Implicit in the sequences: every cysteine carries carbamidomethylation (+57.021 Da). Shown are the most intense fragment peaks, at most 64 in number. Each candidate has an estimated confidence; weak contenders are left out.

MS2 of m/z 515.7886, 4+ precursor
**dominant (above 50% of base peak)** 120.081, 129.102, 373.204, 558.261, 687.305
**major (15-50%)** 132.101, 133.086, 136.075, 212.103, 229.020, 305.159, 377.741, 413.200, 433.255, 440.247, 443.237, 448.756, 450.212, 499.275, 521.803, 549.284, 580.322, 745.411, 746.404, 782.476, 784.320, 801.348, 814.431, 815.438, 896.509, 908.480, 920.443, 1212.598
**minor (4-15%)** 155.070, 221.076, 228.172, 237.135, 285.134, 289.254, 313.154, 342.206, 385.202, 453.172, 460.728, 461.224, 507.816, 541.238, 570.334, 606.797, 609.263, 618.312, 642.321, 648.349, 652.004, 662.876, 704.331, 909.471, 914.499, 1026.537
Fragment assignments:
mz,ion
132.101,y1 +L
228.172,b2 +KV
342.206,b6 2+
782.476,b7 +V
896.509,b8 +N
448.756,b8 2+
815.438,b15 2+
908.480,b17 2+ +AD
440.247,b8-NH3 2+
Suggested sequence: KVRAPMVNPTLGVHEADLL - good, 90%
Modified residues: none
Elemental formula: C91H154N26O26S
Calculated mass: 2059.1248 Da
Mass error: +0.2 ppm
Share of listed intensity explained: 13%
Bonds covered: 7 of 18
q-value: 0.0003
Protein: NAD(P) transhydrogenase, mitochondrial (NNT, Q13423)
Location: 127-145
Stretches of unproven order: K1-V2, R3-M6, P9-E15, A16-D17

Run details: The sample was prepared from Homo sapiens. Recorded for this sample: material: frontal cortex; clinical group: Alzheimer's disease. The enzyme used for digestion was Lys-N. Note that the data were acquired on Orbitrap Eclipse with HCD fragmentation.